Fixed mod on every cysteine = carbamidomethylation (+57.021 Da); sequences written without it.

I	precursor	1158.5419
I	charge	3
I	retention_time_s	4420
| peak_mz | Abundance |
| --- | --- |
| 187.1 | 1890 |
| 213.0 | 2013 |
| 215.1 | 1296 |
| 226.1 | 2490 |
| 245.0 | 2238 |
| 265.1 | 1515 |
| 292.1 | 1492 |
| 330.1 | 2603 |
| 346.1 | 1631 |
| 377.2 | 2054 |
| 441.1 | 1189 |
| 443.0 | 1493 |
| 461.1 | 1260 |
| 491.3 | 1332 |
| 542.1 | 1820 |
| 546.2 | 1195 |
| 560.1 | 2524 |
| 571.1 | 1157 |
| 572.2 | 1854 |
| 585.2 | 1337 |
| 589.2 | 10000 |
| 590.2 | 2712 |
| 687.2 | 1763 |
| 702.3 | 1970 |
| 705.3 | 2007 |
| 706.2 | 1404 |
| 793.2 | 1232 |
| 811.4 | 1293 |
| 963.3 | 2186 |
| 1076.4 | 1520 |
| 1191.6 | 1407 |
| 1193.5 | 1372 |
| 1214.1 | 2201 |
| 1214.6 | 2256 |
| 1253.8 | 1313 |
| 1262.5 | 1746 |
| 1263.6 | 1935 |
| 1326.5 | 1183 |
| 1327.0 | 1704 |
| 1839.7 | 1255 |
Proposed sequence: TLDETYVPKPFDGESFTFHADICTLPDTEK
Probability correct: 90%
Modifications: only the fixed ones
Mass error: +0.5 ppm
Intensity explained: 59%
Explained peaks: 187.1 (a2+), 215.1 (b2+), 330.1 (b3+), 377.2 (y3+), 441.1 (b4-H2O+), 542.1 (b5-H2O+), 560.1 (b5+), 571.1 (y5-H2O+), 572.2 (y5-NH3+), 589.2 (y5+), 590.2 (y5+ M+1), 702.3 (y6+), 705.3 (b6-H2O+), 963.3 (y8+), 1076.4 (y9+), 1191.6 (y10+), 1214.1 (y21++), 1262.5 (y11+), 1263.6 (a11+), 1326.5 (y23++)

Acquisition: For digestion, trypsin was used. Ions fragmented via HCD. Fragment masses are of low resolution, good to about 0.5 m/z.